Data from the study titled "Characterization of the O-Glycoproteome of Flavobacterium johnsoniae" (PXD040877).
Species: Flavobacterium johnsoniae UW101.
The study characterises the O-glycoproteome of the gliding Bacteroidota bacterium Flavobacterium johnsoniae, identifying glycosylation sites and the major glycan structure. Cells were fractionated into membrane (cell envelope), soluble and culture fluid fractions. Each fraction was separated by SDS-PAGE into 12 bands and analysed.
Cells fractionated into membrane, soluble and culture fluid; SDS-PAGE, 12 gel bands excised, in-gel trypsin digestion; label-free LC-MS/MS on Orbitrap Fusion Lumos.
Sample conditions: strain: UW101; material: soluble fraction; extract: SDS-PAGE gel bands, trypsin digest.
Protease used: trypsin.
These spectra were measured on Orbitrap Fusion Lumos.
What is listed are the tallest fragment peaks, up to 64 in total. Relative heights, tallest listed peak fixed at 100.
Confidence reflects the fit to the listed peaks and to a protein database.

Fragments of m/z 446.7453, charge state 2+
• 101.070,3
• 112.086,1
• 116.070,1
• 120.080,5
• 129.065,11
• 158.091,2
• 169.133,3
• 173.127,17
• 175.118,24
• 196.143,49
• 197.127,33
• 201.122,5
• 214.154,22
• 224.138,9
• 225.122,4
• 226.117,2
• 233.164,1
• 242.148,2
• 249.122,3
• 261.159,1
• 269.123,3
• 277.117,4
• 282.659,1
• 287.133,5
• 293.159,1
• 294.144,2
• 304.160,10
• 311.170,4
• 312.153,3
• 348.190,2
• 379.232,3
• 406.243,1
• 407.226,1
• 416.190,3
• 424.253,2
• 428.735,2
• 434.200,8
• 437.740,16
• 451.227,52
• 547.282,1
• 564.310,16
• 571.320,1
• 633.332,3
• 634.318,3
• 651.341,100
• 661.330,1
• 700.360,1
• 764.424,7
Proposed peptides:
1. QISLFER	0.99
Molecular formula: C40H65N11O12 | Calculated mass: 891.4814 Da | Error: -6.0 ppm | Organism: Flavobacterium johnsoniae | Observed mass: 891.476 Da
Identified fragments: 175.118 = y1, 304.160 = y2, 451.227 = y3, 564.310 = y4, 282.659 = y4(2+), 651.341 = y5, 764.424 = y6, 242.148 = b2, 158.091 = y1-NH3, 287.133 = y2-NH3, 434.200 = y3-NH3, 547.282 = y4-NH3, 633.332 = y5-H2O, 634.318 = y5-NH3, 224.138 = b2-H2O, 225.122 = b2-NH3, 311.170 = b3-H2O, 312.153 = b3-NH3, 424.253 = b4-H2O, 571.320 = b5-H2O, 700.360 = b6-H2O, 101.070 = a1, 214.154 = a2, 437.740 = precursor-H2O(2+), 173.127 = internal IS-CO, 201.122 = internal IS, 233.164 = internal LF-CO, 249.122 = internal FE-CO, 261.159 = internal LF, 277.117 = internal FE, 348.190 = internal SLF, 112.086 = R-NH3 immonium, 120.080 = F immonium